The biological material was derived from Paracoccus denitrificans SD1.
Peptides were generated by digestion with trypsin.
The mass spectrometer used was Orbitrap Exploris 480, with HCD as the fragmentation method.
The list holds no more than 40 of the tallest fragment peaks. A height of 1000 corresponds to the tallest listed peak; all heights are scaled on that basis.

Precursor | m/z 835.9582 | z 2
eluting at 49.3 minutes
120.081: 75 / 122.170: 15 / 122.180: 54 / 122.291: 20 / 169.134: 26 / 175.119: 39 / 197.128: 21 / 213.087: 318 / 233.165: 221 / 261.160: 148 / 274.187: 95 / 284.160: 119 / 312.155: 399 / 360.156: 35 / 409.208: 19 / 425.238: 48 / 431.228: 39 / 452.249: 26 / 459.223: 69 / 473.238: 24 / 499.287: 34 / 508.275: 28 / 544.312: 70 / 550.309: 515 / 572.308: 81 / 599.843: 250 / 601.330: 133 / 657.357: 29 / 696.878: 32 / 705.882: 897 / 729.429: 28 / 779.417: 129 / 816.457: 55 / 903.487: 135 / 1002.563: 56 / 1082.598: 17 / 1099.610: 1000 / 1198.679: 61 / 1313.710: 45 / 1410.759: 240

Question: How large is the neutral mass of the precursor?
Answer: In daltons, 1669.902, from (m/z − 1.00728) × 2.

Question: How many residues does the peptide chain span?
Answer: Number of residues: 15.

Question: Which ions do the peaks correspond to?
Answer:
1099.610,y10
705.882,y13++
550.309,y10++
312.155,int PDV
213.087,int PD
599.843,y11++
1410.759,y13
233.165,a2
261.160,b2
903.487,y8
601.330,y5
779.417,y14++
284.160,int PVS
274.187,y2
572.308,b5
120.081,Imm-F
544.312,a5
459.223,int FPDV
1198.679,y11
1002.563,y9
816.457,y7
1313.710,y12
175.119,y1
360.156,int FPD
499.287,int PVSSK
696.878,y13-H2O++
657.357,y12++
729.429,y6
508.275,int PDVPV
452.249,y8++
169.134,int VP-CO
473.238,b4
197.128,int VP
409.208,int PDVP

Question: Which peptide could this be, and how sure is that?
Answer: IFPDVPVSSKPTEVR
Probability: 0.99

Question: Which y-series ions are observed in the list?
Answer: y1, y2, y5, y6, y7, y8, y9, y10, y11, y12, y13 and y14.